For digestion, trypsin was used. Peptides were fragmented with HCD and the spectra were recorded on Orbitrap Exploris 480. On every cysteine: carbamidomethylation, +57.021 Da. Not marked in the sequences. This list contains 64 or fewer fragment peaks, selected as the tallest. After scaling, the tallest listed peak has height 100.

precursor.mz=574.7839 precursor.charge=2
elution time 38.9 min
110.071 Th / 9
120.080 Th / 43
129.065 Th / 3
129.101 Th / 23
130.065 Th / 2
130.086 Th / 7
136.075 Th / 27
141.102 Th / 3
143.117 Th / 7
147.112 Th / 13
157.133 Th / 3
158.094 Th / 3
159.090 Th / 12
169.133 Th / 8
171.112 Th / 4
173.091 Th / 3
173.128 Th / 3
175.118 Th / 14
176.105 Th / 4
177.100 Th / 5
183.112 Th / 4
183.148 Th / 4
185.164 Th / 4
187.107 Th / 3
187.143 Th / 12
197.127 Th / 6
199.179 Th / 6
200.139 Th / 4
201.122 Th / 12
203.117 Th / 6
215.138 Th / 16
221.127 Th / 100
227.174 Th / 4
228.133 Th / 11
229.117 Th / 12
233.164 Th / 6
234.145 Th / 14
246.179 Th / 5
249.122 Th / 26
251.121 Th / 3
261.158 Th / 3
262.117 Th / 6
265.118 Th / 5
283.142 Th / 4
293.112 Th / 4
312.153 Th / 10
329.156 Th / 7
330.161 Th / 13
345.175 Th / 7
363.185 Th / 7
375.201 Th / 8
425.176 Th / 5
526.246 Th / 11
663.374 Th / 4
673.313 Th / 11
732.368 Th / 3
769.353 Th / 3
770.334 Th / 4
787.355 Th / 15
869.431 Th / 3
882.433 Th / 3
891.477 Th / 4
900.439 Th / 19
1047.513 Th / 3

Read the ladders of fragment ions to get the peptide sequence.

For the precursor at m/z 574.7839 in charge state 2+, the neutral mass is 1147.553 Da.

Beginning at water plus a proton (19.018), read the y ions from the C-terminus:
y1 147.112: +128.094 = K
y2 234.145: +87.033 = S
y3 363.185: +129.040 = E
y4 526.246: +163.061 = Y
y5 673.313: +147.067 = F
y6 787.355: +114.042 = N
y7 900.439: +113.084 = L/I
y8 1047.513: +147.074 = F
Subtracting the last y ion from MH+: 101.05 = T

The match is the peptide TFLNFYESK. Its calculated mass is 1147.555 Da. Telling L from I takes more than these masses.

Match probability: 0.99
What each peak is: 120.080 F immonium | 129.101 y1-H2O | 130.086 y1-NH3 | 136.075 Y immonium | 147.112 y1 | 200.139 internal-LN-CO | 221.127 a2 | 228.133 internal-LN | 233.164 internal-FL-CO | 234.145 y2 | 249.122 b2 | 261.158 internal-FL | 262.117 internal-NF | 265.118 internal-YE-CO | 293.112 internal-YE | 345.175 y3-H2O | 363.185 y3 | 375.201 internal-FLN | 425.176 internal-NFY | 526.246 y4 | 673.313 y5 | 769.353 b6-NH3 | 770.334 y6-NH3 | 787.355 y6 | 882.433 y7-H2O | 900.439 y7 | 1047.513 y8